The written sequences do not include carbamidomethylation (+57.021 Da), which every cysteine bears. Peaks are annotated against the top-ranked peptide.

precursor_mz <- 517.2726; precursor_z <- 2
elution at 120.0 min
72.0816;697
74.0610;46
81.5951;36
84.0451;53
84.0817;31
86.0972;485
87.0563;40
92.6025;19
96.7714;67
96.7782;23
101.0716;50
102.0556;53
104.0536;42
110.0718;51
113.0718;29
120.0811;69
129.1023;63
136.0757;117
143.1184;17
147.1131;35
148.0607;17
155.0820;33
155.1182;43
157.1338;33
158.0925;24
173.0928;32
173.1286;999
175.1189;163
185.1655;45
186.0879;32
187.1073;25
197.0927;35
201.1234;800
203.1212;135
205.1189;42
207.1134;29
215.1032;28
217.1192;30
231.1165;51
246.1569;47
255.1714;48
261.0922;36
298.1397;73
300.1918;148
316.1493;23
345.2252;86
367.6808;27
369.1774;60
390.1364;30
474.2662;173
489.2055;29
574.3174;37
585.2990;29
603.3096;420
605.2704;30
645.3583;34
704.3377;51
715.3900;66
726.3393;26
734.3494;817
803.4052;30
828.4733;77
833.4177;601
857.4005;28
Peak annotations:
* 175.1189 = y1 +R
* 246.1569 = y2 +A
* 345.2252 = y3 +V
* 474.2662 = y4 +E
* 603.3096 = y5 +E
* 734.3494 = y6 +M
* 367.6808 = y6^2+
* 833.4177 = y7 +V
* 201.1234 = b2 +SL
* 300.1918 = b3 +V
* 158.0925 = y1-17
* 585.2990 = y5-18
* 173.1286 = a2
* 203.1212 = int(VM-28)
* 231.1165 = int(VM)
* 261.0922 = int(ME)
* 72.0816 = imm(V)
* 84.0451 = imm(E-18)
* 86.0972 = imm(L/I)
* 102.0556 = imm(E)
* 104.0536 = imm(M)
Interpretation: SLVMEEVAR
Conf.: high, 99%
Chemical formula: C43H76N12O15S
Calculated mass: 1032.5274 Da
Mass error: +3.2 ppm
Bonds covered: 7 of 8
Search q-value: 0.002
Measured neutral mass: 1032.531 Da
Cleavage: one end was not made by the enzyme

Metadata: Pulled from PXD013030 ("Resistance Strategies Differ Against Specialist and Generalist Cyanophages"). Experimental condition: organism: Synechococcus; treatment: cyanophage infection. Proteolysis was carried out with trypsin. Run on Q Exactive, fragmented with HCD.